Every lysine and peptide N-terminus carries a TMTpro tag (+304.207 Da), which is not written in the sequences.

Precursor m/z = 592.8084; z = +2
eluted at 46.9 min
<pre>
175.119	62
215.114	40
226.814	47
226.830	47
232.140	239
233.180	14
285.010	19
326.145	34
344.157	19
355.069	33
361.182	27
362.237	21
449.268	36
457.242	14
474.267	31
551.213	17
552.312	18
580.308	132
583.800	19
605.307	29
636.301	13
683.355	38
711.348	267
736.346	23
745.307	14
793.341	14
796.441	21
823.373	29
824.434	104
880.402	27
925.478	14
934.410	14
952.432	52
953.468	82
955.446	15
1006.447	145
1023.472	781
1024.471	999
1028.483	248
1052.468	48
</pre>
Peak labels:
y1	175.119
y2	232.140
y3	361.182
y4	474.267
y5	605.307
y6	736.346
y7	823.373
b1	362.237
b2	449.268
b3	580.308
b4	711.348
b5	824.434
b6	953.468
y2-NH3	215.114
y3-NH3	344.157
y4-NH3	457.242
a3	552.312
a4	683.355
a5	796.441
a6	925.478
precursor-H2O^2+	583.800
Top candidate: GSMMIEGR, 99%
PTMs: only the fixed ones | Formula: C42[13C]7H86N12[15N]2O15S2 | Monoisotopic mass: 1183.6014 Da | Mass error: +0.7 ppm | Share of listed intensity explained: 33% | Cleavages seen: 7 of 7 | Neutral mass: 1183.602 Da

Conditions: Proteolysis was carried out with trypsin. Measurements were performed with Orbitrap Fusion Lumos as the instrument.